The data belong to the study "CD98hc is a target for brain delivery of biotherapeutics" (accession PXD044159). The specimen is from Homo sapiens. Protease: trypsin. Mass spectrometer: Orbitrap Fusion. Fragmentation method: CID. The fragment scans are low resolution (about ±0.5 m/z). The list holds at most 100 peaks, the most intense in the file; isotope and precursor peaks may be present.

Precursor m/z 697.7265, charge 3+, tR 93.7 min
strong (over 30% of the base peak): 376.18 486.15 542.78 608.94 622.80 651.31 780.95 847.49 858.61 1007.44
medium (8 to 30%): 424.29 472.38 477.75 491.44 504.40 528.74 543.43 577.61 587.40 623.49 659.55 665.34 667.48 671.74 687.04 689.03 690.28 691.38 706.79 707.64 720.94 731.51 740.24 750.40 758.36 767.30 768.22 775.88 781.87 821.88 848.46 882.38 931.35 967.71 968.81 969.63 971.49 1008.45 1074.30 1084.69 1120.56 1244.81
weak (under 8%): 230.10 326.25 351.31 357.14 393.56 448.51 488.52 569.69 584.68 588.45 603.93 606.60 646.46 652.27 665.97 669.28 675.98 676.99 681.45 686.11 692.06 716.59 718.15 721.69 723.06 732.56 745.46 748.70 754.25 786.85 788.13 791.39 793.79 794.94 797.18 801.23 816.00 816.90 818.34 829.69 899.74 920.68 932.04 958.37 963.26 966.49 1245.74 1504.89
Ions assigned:
326.25 → y(3)^2
376.18 → y(1)
424.29 → y(5)^2
486.15 → b(4)^2
504.40 → y(6)^2
542.78 → b(5)^2
587.40 → b(1)
588.45 → b(1) isotope
622.80 → b(6)^2
651.31 → y(3)
652.27 → y(3) isotope
667.48 → b(2)-NH3
671.74 → b(7)^2
720.94 → b(8)^2
750.40 → y(4)
847.49 → y(5)
848.46 → y(5) isotope
858.61 → b(10)^2
971.49 → b(4)
1007.44 → y(6)
1008.45 → y(6) isotope
1084.69 → b(5)
1120.56 → y(7)
1244.81 → b(6)
1245.74 → b(6) isotope
Assignment: [TMT6plex]-K[TMT6plex]PTWIC[Carbamidomethyl]PVC[Carbamidomethyl]DK[TMT6plex] (prob. 0.99)
Modified residues: a TMT 6/10/11-plex tag on the N-terminus, a TMT 6/10/11-plex tag on K1, carbamidomethylation on C6, carbamidomethylation on C9 and a TMT 6/10/11-plex tag on K11
Share of listed intensity explained: 49%
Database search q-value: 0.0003
From protein: E3 SUMO-protein ligase PIAS2 (PIAS2, O75928)
Location: 380-390